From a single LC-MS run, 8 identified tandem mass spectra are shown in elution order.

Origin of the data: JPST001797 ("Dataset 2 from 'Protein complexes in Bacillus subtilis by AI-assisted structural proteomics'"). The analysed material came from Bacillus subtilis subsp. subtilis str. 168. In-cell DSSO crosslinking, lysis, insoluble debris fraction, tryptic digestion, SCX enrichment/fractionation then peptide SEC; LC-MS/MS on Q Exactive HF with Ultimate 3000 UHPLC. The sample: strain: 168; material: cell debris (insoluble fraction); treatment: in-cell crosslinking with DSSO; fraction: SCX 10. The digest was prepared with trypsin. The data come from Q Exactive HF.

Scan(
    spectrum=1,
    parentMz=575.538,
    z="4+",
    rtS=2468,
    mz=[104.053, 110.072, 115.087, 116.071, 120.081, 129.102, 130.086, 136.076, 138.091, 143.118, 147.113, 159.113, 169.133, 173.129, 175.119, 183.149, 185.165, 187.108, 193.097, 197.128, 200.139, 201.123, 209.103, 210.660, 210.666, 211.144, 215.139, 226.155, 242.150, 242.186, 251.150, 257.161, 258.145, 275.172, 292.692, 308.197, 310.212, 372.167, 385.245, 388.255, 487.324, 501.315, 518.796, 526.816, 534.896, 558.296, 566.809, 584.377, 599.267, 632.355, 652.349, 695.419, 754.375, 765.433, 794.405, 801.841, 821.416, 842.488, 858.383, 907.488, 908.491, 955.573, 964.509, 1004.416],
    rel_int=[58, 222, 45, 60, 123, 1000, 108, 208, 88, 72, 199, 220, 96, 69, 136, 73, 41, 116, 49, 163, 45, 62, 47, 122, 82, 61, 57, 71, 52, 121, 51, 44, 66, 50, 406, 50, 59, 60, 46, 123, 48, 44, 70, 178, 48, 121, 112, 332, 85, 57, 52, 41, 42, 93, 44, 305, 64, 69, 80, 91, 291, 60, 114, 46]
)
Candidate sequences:
  YAHLEQM[+15.9949]DPKEEDIPVLQK: strong, 90%
Matched intensity: 50%
Bond coverage: 8 of 18
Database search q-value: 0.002
Protein's organism: Bacillus subtilis
Measured neutral mass: 2298.123 Da
Ions assigned:
| m/z | ion |
|---|---|
| 129.102 | y1-H2O |
| 292.692 | y5++ |
| 584.377 | y5 |
| 801.841 | b13++ |
| 110.072 | H immonium |
| 136.076 | Y immonium |
| 147.113 | y1 |
| 388.255 | y3 |
| 130.086 | y1-NH3 |
| 138.091 | y2++ |
| 599.267 | int(PKEED) |
| 858.383 | b14++ |
| 258.145 | y2-NH3 |
| 372.167 | b3 |
| 310.212 | int(IPV) |
| 104.053 | M immonium |
| 275.172 | y2 |
| 534.896 | b13+++ |
| 487.324 | y4 |
| 1004.416 | b8 |
| 257.161 | y2-H2O |

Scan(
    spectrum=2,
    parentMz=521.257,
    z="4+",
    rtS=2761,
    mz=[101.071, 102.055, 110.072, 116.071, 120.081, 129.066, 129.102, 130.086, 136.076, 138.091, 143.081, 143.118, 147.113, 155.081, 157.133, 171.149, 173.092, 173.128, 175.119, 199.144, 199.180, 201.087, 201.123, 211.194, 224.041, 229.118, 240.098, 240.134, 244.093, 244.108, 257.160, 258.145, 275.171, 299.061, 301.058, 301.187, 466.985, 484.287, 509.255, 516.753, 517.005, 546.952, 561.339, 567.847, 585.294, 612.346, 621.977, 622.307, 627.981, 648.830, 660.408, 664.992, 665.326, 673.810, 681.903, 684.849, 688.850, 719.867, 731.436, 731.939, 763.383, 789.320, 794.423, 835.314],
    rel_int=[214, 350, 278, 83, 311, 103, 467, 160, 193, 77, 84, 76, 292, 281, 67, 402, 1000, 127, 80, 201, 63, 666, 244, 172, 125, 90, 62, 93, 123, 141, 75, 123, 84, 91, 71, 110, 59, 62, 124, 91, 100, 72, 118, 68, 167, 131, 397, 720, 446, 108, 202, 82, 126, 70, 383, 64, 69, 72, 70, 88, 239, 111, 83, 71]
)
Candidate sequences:
  AEQDLSAAHDIHFQMIQK: very strong, 99%
Matched intensity: 48%
Bond coverage: 9 of 17
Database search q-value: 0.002
Protein's organism: Bacillus subtilis
Measured neutral mass: 2080.999 Da
Ions assigned:
| m/z | ion |
|---|---|
| 173.092 | a2 |
| 201.087 | b2 |
| 129.102 | y1-H2O |
| 627.981 | y16+++ |
| 102.055 | E immonium |
| 120.081 | F immonium |
| 147.113 | y1 |
| 110.072 | H immonium |
| 763.383 | y13++ |
| 101.071 | Q immonium |
| 585.294 | y15+++ |
| 130.086 | y1-NH3 |
| 509.255 | y13+++ |
| 258.145 | y2-NH3 |
| 648.830 | y10++ |
| 517.005 | precursor-NH3++++ |
| 516.753 | precursor-H2O++++ |
| 275.171 | y2 |
| 794.423 | y6 |
| 138.091 | y2++ |
| 257.160 | y2-H2O |
| 546.952 | y14+++ |
| 719.867 | y12++ |

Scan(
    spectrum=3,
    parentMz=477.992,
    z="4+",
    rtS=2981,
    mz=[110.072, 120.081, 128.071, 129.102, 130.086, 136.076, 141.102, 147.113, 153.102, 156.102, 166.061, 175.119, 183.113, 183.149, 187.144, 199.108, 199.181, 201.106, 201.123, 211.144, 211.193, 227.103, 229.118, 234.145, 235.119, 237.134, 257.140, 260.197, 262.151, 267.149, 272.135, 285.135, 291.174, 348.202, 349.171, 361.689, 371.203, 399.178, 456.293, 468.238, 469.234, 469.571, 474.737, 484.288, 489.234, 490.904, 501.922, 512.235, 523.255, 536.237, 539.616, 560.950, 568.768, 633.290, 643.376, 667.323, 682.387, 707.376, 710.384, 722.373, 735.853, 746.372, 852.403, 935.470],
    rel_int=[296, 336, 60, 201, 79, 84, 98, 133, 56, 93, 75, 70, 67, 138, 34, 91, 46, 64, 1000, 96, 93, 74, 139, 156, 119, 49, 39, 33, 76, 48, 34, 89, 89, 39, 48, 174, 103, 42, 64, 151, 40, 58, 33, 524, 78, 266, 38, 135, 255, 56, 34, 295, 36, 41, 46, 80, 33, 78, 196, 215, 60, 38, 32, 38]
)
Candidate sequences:
  DILPHFGGHPMAAGM[+15.9949]TLK: strong, 85%
  anything else: very weak, 15%
Matched intensity: 55%
Bond coverage: 8 of 17
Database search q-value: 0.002
Protein's organism: Bacillus subtilis
Measured neutral mass: 1907.939 Da
Ions assigned:
| m/z | ion |
|---|---|
| 201.123 | a2 |
| 120.081 | F immonium |
| 110.072 | H immonium |
| 560.950 | y16+++ |
| 490.904 | y14+++ |
| 523.255 | y15+++ |
| 129.102 | y1-H2O |
| 468.238 | y9++ |
| 229.118 | b2 |
| 183.149 | int(LP-CO) |
| 147.113 | y1 |
| 235.119 | int(PH) |
| 211.144 | int(LP) |
| 285.135 | int(HF) |
| 667.323 | y13++ |
| 130.086 | y1-NH3 |
| 707.376 | y7 |
| 735.853 | y14++ |
| 643.376 | y7-CH4SO |
| 399.178 | int(HFGG) |
| 633.290 | int(PHFGGH) |
| 257.140 | int(HF-CO) |
| 348.202 | int(LPH) |
| 935.470 | y9 |
| 260.197 | y2 |

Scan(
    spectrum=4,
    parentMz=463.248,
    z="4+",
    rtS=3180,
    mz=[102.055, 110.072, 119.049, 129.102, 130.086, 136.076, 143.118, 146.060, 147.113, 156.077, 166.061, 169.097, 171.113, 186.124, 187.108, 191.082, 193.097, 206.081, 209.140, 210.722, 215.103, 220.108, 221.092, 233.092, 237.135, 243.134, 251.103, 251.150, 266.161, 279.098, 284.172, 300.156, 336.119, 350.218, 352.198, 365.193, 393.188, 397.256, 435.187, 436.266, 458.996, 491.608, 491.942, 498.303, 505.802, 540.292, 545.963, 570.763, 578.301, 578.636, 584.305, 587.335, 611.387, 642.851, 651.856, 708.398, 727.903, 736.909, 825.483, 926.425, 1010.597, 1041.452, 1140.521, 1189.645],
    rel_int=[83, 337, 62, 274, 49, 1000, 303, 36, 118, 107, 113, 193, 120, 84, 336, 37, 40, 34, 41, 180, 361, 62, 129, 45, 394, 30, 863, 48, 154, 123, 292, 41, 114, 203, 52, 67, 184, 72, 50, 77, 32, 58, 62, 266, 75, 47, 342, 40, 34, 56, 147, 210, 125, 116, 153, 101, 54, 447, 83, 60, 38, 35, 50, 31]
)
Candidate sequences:
  VDYGLEYGKDVLTIHK: very strong, 99%
Matched intensity: 78%
Bond coverage: 14 of 15
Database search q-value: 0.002
Protein's organism: Bacillus subtilis
Measured neutral mass: 1848.963 Da
Ions assigned:
| m/z | ion |
|---|---|
| 136.076 | Y immonium |
| 251.103 | int(DY-CO) |
| 736.909 | y13++ |
| 215.103 | b2 |
| 545.963 | y14+++ |
| 110.072 | H immonium |
| 187.108 | a2 |
| 143.118 | int(GL-CO) |
| 284.172 | y2 |
| 129.102 | y1-H2O |
| 498.303 | y4 |
| 587.335 | y10++ |
| 266.161 | y2-H2O |
| 651.856 | y11++ |
| 584.305 | y15+++ |
| 221.092 | int(YG) |
| 611.387 | y5 |
| 279.098 | int(DY) |
| 171.113 | int(GL) |
| 147.113 | y1 |
| 642.851 | y11-H2O++ |
| 336.119 | int(DYG) |
| 708.398 | y12++ |
| 186.124 | int(GK) |
| 102.055 | E immonium |
| 825.483 | y7 |
| 505.802 | y9++ |
| 397.256 | y3 |
| 491.942 | y13+++ 13C |
| 491.608 | y13+++ |
| 727.903 | y13-H2O++ |
| 352.198 | int(TIH) |
| 1140.521 | b10 |
| 435.187 | b4 |
| 130.086 | y1-NH3 |
| 251.150 | int(IH) |
| 300.156 | int(GLE) |
| 193.097 | int(YG-CO) |
| 570.763 | b10++ |
| 1010.597 | y9 |
| 243.134 | int(LE) |

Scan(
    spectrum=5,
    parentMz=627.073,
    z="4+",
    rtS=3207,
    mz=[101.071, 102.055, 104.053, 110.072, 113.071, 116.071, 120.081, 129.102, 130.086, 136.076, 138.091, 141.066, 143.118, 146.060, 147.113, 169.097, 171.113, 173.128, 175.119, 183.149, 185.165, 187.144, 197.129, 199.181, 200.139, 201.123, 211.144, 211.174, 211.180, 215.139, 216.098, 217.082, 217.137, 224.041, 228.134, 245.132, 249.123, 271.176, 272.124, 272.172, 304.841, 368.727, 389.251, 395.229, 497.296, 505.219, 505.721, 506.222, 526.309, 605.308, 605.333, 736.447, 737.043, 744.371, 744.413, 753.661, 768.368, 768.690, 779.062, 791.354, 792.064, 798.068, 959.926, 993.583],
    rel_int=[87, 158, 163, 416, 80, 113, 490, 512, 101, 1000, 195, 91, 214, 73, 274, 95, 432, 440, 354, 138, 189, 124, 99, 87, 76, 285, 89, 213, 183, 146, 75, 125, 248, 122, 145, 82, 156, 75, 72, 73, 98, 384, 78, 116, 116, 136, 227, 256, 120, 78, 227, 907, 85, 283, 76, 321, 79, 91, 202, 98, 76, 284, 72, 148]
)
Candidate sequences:
  LGGADIARSEYYSEGTVPLHTLR: strong, 90%
Matched intensity: 54%
Bond coverage: 9 of 22
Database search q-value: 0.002
Protein's organism: Bacillus subtilis
Measured neutral mass: 2504.263 Da
Ions assigned:
| m/z | ion |
|---|---|
| 136.076 | Y immonium |
| 736.447 | y6 |
| 173.128 | int(TV-CO) |
| 171.113 | b2 |
| 110.072 | H immonium |
| 368.727 | y6++ |
| 175.119 | y1 |
| 201.123 | int(TV) |
| 798.068 | y22+++ |
| 605.333 | y11++ |
| 143.118 | a2 |
| 779.062 | y21+++ |
| 102.055 | E immonium |
| 993.583 | y9 |
| 215.139 | int(TL) |
| 228.134 | b3 |
| 183.149 | int(PL-CO) |
| 217.082 | int(SE) |
| 187.144 | int(TL-CO) |
| 526.309 | y4 |
| 497.296 | y9++ |
| 197.129 | int(VP) |
| 211.144 | int(PL) |
| 389.251 | y3 |
| 200.139 | a3 |
| 271.176 | y2-NH3 |

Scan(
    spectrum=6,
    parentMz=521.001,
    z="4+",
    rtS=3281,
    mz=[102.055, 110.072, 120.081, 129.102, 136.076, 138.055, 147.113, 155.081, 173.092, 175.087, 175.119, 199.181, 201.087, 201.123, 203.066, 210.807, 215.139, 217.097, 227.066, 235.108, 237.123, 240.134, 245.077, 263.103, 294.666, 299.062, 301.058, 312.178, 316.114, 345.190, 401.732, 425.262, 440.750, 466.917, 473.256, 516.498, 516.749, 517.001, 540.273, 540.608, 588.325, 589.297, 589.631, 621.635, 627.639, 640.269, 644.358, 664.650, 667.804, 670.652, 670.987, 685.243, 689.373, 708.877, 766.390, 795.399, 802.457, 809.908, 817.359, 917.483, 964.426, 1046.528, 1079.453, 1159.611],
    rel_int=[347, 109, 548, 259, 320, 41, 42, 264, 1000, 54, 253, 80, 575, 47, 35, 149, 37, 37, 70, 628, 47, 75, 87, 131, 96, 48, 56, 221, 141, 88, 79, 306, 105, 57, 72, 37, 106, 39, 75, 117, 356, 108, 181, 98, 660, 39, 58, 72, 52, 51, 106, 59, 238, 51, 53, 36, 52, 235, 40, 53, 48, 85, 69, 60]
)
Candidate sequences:
  AEDFSDEKIEDLTYLHR: very strong, 99%
Matched intensity: 81%
Bond coverage: 16 of 16
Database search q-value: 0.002
Protein's organism: Bacillus subtilis
Measured neutral mass: 2079.975 Da
Ions assigned:
| m/z | ion |
|---|---|
| 173.092 | a2 |
| 627.639 | y15+++ |
| 235.108 | int(FS) |
| 201.087 | b2 |
| 120.081 | F immonium |
| 588.325 | y4 |
| 102.055 | E immonium |
| 136.076 | Y immonium |
| 425.262 | y3 |
| 175.119 | y1 |
| 689.373 | y5 |
| 809.908 | y13++ |
| 312.178 | y2 |
| 589.631 | y14+++ 13C |
| 316.114 | b3 |
| 263.103 | int(DF) |
| 540.608 | y13+++ 13C |
| 110.072 | H immonium |
| 589.297 | y14+++ |
| 516.749 | precursor-NH3++++ |
| 670.987 | y16+++ 13C |
| 294.666 | y4++ |
| 345.190 | y5++ |
| 245.077 | int(ED) |
| 1046.528 | y8 |
| 401.732 | y6++ |
| 540.273 | y13+++ |
| 227.066 | int(ED-H2O) |
| 1159.611 | y9 |
| 644.358 | y10++ |
| 766.390 | y12++ |
| 917.483 | y7 |
| 802.457 | y6 |
| 670.652 | y16+++ |
| 708.877 | y11++ |
| 640.269 | b11++ |
| 517.001 | precursor-NH3++++ 13C |
| 215.139 | int(LT) |
| 217.097 | int(FS-H2O) |
| 516.498 | precursor-H2O++++ |
| 203.066 | int(SD) |

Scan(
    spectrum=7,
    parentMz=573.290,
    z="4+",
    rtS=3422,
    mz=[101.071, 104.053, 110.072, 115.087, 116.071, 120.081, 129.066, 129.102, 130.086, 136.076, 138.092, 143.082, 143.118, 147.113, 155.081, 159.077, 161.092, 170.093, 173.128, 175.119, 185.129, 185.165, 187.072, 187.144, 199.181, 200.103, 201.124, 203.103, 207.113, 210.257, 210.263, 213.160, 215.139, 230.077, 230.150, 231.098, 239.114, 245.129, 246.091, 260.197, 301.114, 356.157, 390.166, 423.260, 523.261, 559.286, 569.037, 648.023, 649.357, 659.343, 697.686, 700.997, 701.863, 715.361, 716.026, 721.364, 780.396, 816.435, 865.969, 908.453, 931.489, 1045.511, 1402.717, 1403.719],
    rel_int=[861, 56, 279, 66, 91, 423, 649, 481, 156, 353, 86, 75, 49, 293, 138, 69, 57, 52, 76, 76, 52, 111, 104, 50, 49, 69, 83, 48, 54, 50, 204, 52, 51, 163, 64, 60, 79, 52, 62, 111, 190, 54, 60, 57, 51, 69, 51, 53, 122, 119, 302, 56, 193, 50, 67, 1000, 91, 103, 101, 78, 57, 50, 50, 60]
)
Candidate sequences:
  GAADNMVTKPFLHQMPEYLK: very strong, 99%
Matched intensity: 81%
Bond coverage: 14 of 19
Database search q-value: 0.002
Protein's organism: Bacillus subtilis
Measured neutral mass: 2289.131 Da
Ions assigned:
| m/z | ion |
|---|---|
| 721.364 | y18+++ |
| 101.071 | a2 |
| 129.066 | b2 |
| 129.102 | y1-H2O |
| 120.081 | F immonium |
| 136.076 | Y immonium |
| 697.686 | y17+++ |
| 147.113 | y1 |
| 110.072 | H immonium |
| 701.863 | y11++ |
| 301.114 | int(ADN) |
| 230.077 | int(DN) |
| 130.086 | y1-NH3 |
| 649.357 | y5 |
| 659.343 | y16+++ |
| 260.197 | y2 |
| 187.072 | int(AD) |
| 816.435 | y13++ |
| 865.969 | y14++ |
| 780.396 | y6 |
| 201.124 | int(VT) |
| 908.453 | y7 |
| 173.128 | int(VT-CO) |
| 143.082 | int(AA) |
| 159.077 | int(AD-CO) |
| 200.103 | b3 |
| 115.087 | int(AA-CO) |
| 230.150 | int(TK) |
| 246.091 | int(NM) |
| 390.166 | int(PEY) |
| 1403.719 | y11 13C |
| 931.489 | y15++ |
| 423.260 | y3 |
| 104.053 | M immonium |
| 245.129 | int(PF) |
| 569.037 | precursor-NH3++++ |
| 523.261 | y8++ |
| 1402.717 | y11 |
| 1045.511 | y8 |

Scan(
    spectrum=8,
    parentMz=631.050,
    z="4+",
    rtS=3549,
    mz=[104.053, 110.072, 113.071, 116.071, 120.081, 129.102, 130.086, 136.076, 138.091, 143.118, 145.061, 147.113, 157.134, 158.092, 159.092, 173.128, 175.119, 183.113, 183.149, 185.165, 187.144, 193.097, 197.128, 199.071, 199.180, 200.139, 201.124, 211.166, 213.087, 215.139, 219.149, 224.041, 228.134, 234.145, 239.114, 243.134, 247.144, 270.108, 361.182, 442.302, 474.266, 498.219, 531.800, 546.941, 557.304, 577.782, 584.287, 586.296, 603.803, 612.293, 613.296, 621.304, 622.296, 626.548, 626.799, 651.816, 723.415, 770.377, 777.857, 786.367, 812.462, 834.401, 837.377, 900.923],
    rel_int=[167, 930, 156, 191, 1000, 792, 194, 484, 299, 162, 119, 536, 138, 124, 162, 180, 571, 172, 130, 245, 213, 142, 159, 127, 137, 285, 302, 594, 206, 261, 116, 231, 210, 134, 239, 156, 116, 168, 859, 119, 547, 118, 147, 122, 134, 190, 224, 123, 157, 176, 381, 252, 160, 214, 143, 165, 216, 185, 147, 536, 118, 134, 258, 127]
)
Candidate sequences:
  QAHLEELVHNMPDGLDTM[+15.9949]IGER: strong, 90%
Matched intensity: 35%
Bond coverage: 8 of 21
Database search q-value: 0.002
Protein's organism: Bacillus subtilis
Measured neutral mass: 2520.171 Da
Ions assigned:
| m/z | ion |
|---|---|
| 110.072 | H immonium |
| 361.182 | y3 |
| 175.119 | y1 |
| 474.266 | y4 |
| 786.367 | b14++ |
| 837.377 | y7 |
| 621.304 | y5 |
| 626.548 | precursor-H2O++++ |
| 577.782 | b10-NH3++ |
| 270.108 | int(PDG) |
| 104.053 | M immonium |
| 651.816 | b11++ |
| 777.857 | b14-NH3++ |
| 626.799 | precursor-NH3++++ |
| 557.304 | y5-CH4SO |
| 834.401 | b15-NH3++ |
| 158.092 | y1-NH3 |
| 586.296 | b10++ |
| 498.219 | int(PDGLD) |